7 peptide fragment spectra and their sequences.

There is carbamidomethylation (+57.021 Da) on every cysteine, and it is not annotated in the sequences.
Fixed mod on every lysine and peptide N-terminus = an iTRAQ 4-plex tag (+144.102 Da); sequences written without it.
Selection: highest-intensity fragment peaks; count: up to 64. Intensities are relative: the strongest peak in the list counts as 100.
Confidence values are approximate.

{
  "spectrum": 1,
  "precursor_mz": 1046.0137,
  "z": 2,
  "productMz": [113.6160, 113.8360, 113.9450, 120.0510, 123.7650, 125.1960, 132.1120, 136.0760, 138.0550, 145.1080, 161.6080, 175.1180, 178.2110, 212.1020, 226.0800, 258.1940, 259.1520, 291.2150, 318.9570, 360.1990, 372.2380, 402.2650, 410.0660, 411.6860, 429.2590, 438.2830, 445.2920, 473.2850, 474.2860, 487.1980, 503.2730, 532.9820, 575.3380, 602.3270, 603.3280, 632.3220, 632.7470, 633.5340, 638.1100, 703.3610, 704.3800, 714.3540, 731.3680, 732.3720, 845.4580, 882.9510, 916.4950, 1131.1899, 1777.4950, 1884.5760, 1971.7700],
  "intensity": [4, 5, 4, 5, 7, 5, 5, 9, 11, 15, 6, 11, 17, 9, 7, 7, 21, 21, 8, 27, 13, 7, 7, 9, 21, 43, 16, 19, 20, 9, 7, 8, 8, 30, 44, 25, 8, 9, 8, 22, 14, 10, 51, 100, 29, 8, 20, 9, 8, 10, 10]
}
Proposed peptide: LNMEAINYMAADGDFK - 90%
Share of listed intensity explained: 20% | From protein: Galectin-1 (Lgals1, P16045)
Matched peaks: 291.2150 y_1; 438.2830 y_2; 258.1940 b_1; 372.2380 b_2; 503.2730 b_3; 632.3220 b_4; 703.3610 b_5; 136.0760 immonium Y; 145.1080 intact tag

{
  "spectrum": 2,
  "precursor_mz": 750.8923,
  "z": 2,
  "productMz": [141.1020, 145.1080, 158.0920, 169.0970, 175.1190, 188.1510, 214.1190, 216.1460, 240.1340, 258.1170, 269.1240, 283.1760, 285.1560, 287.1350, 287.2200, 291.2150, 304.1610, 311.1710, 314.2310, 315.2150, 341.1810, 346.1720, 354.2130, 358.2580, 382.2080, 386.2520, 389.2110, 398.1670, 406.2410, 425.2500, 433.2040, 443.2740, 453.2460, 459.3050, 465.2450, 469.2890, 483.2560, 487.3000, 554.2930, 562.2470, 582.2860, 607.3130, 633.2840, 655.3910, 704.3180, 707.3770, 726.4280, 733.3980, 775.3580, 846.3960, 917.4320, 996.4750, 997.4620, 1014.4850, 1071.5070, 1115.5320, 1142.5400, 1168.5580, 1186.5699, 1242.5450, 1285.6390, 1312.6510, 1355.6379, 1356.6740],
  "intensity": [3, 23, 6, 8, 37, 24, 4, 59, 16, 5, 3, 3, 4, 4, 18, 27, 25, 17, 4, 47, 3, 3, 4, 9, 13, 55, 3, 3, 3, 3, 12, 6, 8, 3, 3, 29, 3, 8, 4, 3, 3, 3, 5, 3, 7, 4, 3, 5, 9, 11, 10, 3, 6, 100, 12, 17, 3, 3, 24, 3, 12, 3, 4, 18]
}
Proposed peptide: AVATPAAAAAEEER - 99%
Share of listed intensity explained: 83% | From protein: Large neutral amino acids transporter small subunit 1 (Slc7a5, Q9Z127)
Matched peaks: 175.1190 y_1; 304.1610 y_2; 433.2040 y_3; 562.2470 y_4; 633.2840 y_5; 704.3180 y_6; 775.3580 y_7; 846.3960 y_8; 917.4320 y_9; 1014.4850 y_10; 1115.5320 y_11; 1186.5699 y_12; 1285.6390 y_13; 216.1460 b_1; 315.2150 b_2; 386.2520 b_3; 487.3000 b_4; 655.3910 b_6; 726.4280 b_7; 158.0920 y_1-NH3; 287.1350 y_2-NH3; 996.4750 y_10-H2O; 997.4620 y_10-NH3; 1168.5580 y_12-H2O; 469.2890 b_4-H2O; 188.1510 a_1; 287.2200 a_2; 358.2580 a_3; 459.3050 a_4; 141.1020 int(PA-CO); 169.0970 int(PA); 214.1190 int(AAA); 240.1340 int(PAA); 285.1560 int(AAAA); 311.1710 int(PAAA); 341.1810 int(ATPA); 382.2080 int(PAAAA); 453.2460 int(PAAAAA); 145.1080 intact tag

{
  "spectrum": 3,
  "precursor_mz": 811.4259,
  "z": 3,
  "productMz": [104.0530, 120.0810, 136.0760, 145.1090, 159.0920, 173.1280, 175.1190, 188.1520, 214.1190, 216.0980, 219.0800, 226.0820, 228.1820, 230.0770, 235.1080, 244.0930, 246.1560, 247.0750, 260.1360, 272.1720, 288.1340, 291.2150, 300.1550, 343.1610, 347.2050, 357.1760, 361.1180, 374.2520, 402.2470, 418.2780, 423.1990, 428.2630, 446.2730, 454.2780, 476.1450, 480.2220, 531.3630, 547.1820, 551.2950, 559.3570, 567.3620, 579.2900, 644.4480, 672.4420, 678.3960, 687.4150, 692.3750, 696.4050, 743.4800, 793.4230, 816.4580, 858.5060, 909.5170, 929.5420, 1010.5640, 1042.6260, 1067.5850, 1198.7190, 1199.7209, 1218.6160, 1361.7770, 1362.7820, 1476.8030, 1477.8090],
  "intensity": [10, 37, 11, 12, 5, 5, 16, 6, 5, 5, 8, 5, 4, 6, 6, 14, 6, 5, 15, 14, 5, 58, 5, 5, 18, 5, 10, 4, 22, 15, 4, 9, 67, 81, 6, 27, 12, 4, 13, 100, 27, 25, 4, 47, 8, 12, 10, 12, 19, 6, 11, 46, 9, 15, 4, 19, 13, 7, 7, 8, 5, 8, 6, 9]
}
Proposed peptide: TTVLLADMNDFGTVNEIYK - 99%
Share of listed intensity explained: 72% | From protein: 2-iminobutanoate/2-iminopropanoate deaminase (Rida, P52760)
Matched peaks: 291.2150 y_1; 454.2780 y_2; 567.3620 y_3; 696.4050 y_4; 909.5170 y_6; 1010.5640 y_7; 1067.5850 y_8; 246.1560 b_1; 347.2050 b_2; 446.2730 b_3; 559.3570 b_4; 672.4420 b_5; 743.4800 b_6; 858.5060 b_7; 1218.6160 b_10; 678.3960 y_4-H2O; 793.4230 y_5-NH3; 428.2630 b_3-H2O; 418.2780 a_3; 531.3630 a_4; 644.4480 a_5; 214.1190 int(VN); 216.0980 int(NE-CO); 219.0800 int(DM-CO); 226.0820 int(NE-H2O); 230.0770 int(ND); 244.0930 int(NE); 247.0750 int(DM); 300.1550 int(LAD); 343.1610 int(VNE); 357.1760 int(NEI); 361.1180 int(DMN); 476.1450 int(DMND); 104.0530 immonium M; 120.0810 immonium F; 136.0760 immonium Y; 145.1090 intact tag

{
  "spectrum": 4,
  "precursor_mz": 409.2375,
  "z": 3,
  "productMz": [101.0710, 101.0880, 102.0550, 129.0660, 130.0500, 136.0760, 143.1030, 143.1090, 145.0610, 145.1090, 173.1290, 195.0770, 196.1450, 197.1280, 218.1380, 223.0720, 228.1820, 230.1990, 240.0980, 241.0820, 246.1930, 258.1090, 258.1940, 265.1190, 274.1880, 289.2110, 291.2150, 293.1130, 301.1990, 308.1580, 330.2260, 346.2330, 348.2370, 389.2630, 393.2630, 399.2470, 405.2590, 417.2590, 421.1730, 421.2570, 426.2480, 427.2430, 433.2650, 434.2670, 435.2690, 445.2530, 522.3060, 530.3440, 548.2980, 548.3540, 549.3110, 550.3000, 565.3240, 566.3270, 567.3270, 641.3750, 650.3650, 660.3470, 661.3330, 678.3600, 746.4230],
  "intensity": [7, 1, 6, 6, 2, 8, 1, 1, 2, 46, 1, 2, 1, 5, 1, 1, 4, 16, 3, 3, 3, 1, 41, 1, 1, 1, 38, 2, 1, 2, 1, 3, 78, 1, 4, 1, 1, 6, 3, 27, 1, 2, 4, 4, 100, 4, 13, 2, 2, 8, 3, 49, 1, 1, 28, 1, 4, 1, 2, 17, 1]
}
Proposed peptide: LYEQLSGK - 99%
Share of listed intensity explained: 84% | From protein: Phosphatidylethanolamine-binding protein 1 (Pebp1, P70296)
Matched peaks: 291.2150 y_1; 348.2370 y_2; 435.2690 y_3; 218.1380 y_3 2+; 548.3540 y_4; 258.1940 b_1; 421.2570 b_2; 550.3000 b_3; 678.3600 b_4; 274.1880 y_1-NH3; 330.2260 y_2-H2O; 417.2590 y_3-H2O; 530.3440 y_4-H2O; 660.3470 b_4-H2O; 661.3330 b_4-NH3; 230.1990 a_1; 393.2630 a_2; 522.3060 a_3; 650.3650 a_4; 145.0610 int(SG); 240.0980 int(EQ-H2O); 258.1090 int(EQ); 265.1190 int(YE-CO); 293.1130 int(YE); 421.1730 int(YEQ); 101.0710 immonium Q; 102.0550 immonium E; 136.0760 immonium Y; 145.1090 intact tag

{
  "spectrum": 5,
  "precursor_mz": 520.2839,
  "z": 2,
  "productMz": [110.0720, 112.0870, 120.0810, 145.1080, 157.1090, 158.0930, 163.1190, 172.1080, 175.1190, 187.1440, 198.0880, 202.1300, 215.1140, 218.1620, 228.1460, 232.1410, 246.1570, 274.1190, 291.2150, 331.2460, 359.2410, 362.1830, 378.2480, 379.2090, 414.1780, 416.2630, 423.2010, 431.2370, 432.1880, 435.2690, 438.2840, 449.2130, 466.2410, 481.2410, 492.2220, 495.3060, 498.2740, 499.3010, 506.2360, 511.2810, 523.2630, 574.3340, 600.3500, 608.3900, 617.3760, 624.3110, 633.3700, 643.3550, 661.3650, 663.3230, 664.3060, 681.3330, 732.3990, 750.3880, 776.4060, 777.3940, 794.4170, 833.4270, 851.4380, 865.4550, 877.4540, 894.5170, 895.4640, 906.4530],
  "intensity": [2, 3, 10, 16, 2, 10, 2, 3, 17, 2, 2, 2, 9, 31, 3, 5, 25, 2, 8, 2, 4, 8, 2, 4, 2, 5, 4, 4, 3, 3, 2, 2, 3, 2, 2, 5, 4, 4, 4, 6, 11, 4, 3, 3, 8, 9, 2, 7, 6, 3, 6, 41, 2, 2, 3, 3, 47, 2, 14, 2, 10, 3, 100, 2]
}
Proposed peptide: TLGTGSFGR - 99%
Share of listed intensity explained: 60%
Matched peaks: 175.1190 y_1; 232.1410 y_2; 379.2090 y_3; 466.2410 y_4; 523.2630 y_5; 624.3110 y_6; 681.3330 y_7; 794.4170 y_8; 246.1570 b_1; 359.2410 b_2; 416.2630 b_3; 574.3340 b_5; 661.3650 b_6; 865.4550 b_8; 157.1090 y_1-H2O; 158.0930 y_1-NH3; 215.1140 y_2-NH3; 362.1830 y_3-NH3; 449.2130 y_4-NH3; 506.2360 y_5-NH3; 663.3230 y_7-H2O; 664.3060 y_7-NH3; 776.4060 y_8-H2O; 777.3940 y_8-NH3; 499.3010 b_4-H2O; 643.3550 b_6-H2O; 218.1620 a_1; 331.2460 a_2; 633.3700 a_6; 511.2810 precursor-H2O 2+; 112.0870 immonium R-NH3; 120.0810 immonium F; 145.1080 intact tag

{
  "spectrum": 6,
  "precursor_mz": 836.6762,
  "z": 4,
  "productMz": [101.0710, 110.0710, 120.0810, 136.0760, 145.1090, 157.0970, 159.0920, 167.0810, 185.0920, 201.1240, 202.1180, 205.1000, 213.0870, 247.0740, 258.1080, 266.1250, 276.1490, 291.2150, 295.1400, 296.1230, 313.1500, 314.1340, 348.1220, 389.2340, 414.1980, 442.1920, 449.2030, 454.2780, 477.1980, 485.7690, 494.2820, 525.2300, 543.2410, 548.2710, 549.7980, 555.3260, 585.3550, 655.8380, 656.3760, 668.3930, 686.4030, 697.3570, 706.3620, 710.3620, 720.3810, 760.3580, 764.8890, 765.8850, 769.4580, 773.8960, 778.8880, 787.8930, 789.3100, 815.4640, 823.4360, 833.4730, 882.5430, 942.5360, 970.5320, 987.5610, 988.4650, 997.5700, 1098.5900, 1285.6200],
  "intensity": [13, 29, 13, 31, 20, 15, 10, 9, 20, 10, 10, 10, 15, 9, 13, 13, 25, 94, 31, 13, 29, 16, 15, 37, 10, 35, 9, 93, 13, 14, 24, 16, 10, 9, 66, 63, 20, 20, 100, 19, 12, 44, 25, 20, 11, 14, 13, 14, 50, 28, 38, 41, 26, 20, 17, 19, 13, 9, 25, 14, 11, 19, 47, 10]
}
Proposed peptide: MLPVTFHQPDTYVPSQETMDLLTTYK - 99%
Share of listed intensity explained: 84% | From protein: Stabilizer of axonemal microtubules 1 (Saxo1, B1AXP3)
Matched peaks: 291.2150 y_1; 454.2780 y_2; 555.3260 y_3; 656.3760 y_4; 769.4580 y_5; 882.5430 y_6; 997.5700 y_7; 276.1490 b_1; 389.2340 b_2; 585.3550 b_4; 686.4030 b_5; 833.4730 b_6; 970.5320 b_7; 485.7690 b_7 2+; 1098.5900 b_8; 549.7980 b_8 2+; 655.8380 b_10 2+; 706.3620 b_11 2+; 787.8930 b_12 2+; 668.3930 b_5-H2O; 815.4640 b_6-H2O; 697.3570 b_11-H2O 2+; 778.8880 b_12-H2O 2+; 942.5360 a_7; 157.0970 int(PS-CO); 167.0810 int(PS-H2O); 185.0920 int(PS); 201.1240 int(VT); 213.0870 int(PD); 247.0740 int(MD); 258.1080 int(QE); 266.1250 int(HQ); 295.1400 int(PSQ-H2O); 296.1230 int(PDT-H2O); 313.1500 int(PSQ); 314.1340 int(PDT); 348.1220 int(TMD); 442.1920 int(QPDT); 477.1980 int(PDTY); 543.2410 int(PSQET); 710.3620 int(PVTFHQ); 101.0710 immonium Q; 110.0710 immonium H; 120.0810 immonium F; 136.0760 immonium Y; 145.1090 intact tag

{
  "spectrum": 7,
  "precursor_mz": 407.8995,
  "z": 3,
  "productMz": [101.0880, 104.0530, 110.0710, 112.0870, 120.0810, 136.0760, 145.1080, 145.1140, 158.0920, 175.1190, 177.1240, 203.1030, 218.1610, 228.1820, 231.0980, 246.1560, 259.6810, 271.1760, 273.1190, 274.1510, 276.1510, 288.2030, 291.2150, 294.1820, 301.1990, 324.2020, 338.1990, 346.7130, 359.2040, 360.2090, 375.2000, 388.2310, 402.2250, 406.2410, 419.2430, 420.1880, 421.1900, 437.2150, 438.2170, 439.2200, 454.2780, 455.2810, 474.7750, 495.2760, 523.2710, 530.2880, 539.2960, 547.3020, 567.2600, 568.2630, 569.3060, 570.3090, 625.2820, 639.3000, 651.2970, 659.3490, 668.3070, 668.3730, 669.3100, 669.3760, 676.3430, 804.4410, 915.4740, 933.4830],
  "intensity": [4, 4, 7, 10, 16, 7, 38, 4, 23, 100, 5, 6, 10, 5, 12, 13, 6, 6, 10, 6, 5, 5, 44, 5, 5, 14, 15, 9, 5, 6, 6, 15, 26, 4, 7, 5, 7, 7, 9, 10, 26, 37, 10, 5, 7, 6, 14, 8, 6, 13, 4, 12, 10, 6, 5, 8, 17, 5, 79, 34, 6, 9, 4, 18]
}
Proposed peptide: EKEQMLR - 99%
Share of listed intensity explained: 33% | From protein: Ezrin (Ezr, P26040)
Matched peaks: 175.1190 y_1; 288.2030 y_2; 419.2430 y_3; 547.3020 y_4; 676.3430 y_5; 474.7750 y_6 2+; 274.1510 b_1; 338.1990 b_3 2+; 402.2250 b_4 2+; 158.0920 y_1-NH3; 271.1760 y_2-NH3; 246.1560 a_1; 104.0530 immonium M; 112.0870 immonium R-NH3; 145.1080 intact tag

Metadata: Sample: Mus musculus. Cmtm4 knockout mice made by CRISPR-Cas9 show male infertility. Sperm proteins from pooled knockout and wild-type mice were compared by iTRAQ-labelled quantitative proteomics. Sample details: material: sperm; itraq mix: Cmtm4 knockout and wild type. Peptides were produced with trypsin as the protease. The instrument in this experiment was Q Exactive.